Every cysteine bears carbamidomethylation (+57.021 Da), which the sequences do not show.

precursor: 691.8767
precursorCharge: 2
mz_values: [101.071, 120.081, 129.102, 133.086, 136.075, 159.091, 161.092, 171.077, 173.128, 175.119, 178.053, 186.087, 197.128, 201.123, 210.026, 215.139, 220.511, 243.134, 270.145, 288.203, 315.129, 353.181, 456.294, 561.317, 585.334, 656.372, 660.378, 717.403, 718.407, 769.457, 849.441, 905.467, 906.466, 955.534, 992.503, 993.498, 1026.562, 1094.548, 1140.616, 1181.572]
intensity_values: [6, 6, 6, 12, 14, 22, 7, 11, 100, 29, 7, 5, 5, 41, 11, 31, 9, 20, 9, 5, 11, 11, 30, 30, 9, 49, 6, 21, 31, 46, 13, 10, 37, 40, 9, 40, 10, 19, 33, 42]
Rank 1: LEGGAWLAEPIAR [99%]
Modifications: none
Chemical formula: C63H99N17O18
Calculated monoisotopic mass: 1381.7354 Da
Intensity explained: 38%
Bond coverage: 7 of 12
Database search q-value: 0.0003
What each peak is:
mz,ion
159.09,imm(W)
175.12,y1
186.09,int. GGA
215.14,a2
243.13,b2
315.13,int. EGGA
456.29,y4
585.33,y5
656.37,y6
769.46,y7
955.53,y8
1140.62,y11

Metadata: Digestion enzyme: trypsin. Data were collected on Orbitrap Fusion. The peak lists were processed by MaxQuant, which moves fragments of known charge to their 1+ m/z.